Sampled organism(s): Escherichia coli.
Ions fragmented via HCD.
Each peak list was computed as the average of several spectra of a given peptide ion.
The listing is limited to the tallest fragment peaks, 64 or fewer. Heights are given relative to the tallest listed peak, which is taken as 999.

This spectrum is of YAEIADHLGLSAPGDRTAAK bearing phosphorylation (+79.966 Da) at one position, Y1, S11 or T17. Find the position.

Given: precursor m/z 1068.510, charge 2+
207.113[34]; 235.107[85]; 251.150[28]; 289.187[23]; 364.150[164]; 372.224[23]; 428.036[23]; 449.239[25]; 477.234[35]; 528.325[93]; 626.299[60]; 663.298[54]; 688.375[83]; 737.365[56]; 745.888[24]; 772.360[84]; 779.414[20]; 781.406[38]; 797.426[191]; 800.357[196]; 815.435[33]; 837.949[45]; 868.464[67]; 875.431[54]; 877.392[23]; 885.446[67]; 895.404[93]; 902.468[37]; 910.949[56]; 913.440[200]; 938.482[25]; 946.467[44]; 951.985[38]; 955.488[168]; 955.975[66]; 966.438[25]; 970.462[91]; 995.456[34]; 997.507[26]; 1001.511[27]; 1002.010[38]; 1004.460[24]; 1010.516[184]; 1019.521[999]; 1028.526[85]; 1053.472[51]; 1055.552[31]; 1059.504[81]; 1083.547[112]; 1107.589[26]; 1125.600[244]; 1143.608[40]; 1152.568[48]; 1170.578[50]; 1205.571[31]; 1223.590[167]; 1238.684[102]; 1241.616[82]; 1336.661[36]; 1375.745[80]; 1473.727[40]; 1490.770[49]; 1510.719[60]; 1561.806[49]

Modified at T17: YAEIADHLGLSAPGDRT(ph)AAK. The site that agrees with y5 at 626.299, b12 at 1241.616 and b15 at 1510.719 is T17 and not S11. It is T17, and not Y1, that fits b3 at 364.150, b7 at 800.357 and b8 at 913.440.

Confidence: 0.99
Explained peaks:
- a2, 207.113
- b2, 235.107
- internal HL, 251.150
- y3, 289.187
- b3, 364.150
- y4-H3PO4, 372.224
- a4, 449.239
- b4, 477.234
- y5-H3PO4, 528.325
- y5, 626.299
- b6, 663.298
- y14-H3PO4++, 688.375
- y14++, 737.365
- y15-H3PO4++, 745.888
- a7, 772.360
- y16-H3PO4++, 781.406
- y8-H3PO4, 797.426
- b7, 800.357
- y17-H3PO4++, 837.949
- y9-H3PO4, 868.464
- b17-H3PO4++, 875.431
- y8-H2O, 877.392
- a8, 885.446
- y8, 895.404
- y18-H3PO4++, 902.468
- b18-H3PO4++, 910.949
- b8, 913.440
- b19-H3PO4++, 946.467
- y10-H3PO4, 955.488
- y9, 966.438
- b9, 970.462
- b19++, 995.456
- precursor-H3PO4++, 1019.521
- y10, 1053.472
- a10, 1055.552
- precursor-H2O++, 1059.504
- b10, 1083.547
- y12-H3PO4, 1125.600
- b11-H2O, 1152.568
- b11, 1170.578
- y12-H2O, 1205.571
- y13-H3PO4, 1238.684
- b12, 1241.616
- y13, 1336.661
- y14-H3PO4, 1375.745
- y14, 1473.727
- y15-H3PO4, 1490.770
- b15, 1510.719
- y16-H3PO4, 1561.806